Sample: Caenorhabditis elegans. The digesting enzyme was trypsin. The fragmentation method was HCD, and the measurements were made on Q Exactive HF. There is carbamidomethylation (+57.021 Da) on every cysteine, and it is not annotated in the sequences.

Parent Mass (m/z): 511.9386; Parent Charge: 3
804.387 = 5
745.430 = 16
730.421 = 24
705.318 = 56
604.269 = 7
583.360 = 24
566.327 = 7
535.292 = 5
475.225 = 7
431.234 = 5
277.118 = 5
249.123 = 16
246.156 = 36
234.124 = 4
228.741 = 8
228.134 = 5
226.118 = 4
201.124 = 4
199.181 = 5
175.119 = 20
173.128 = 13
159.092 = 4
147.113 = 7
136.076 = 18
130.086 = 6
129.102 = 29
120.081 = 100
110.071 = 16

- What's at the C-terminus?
  Arginine (R)

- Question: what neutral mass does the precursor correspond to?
  Subtract 1.00728 from the m/z and multiply the result by 3: 1532.794 Da.

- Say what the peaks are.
  immonium F = 120.081, int(VT-CO) = 173.128, y1 = 175.119, int(VT) = 201.124, int(IN) = 228.134, y2 = 246.156, y4 = 475.225, b6-NH3 = 566.327, b6 = 583.360, y5 = 604.269, y6 = 705.318, b7 = 730.421, y7 = 804.387

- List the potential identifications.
  #1 KGVAINFVTENDAR (prob. 0.99)

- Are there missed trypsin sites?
  The enzyme failed to cut after K1, giving a count of 1.

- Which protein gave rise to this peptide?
  Eukaryotic initiation factor 4A (inf-1, P27639), residues 365 to 378.

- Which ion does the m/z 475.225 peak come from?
  m/z 475.225 is due to y4, that is, the last 4 residues (NDAR), charge 1+.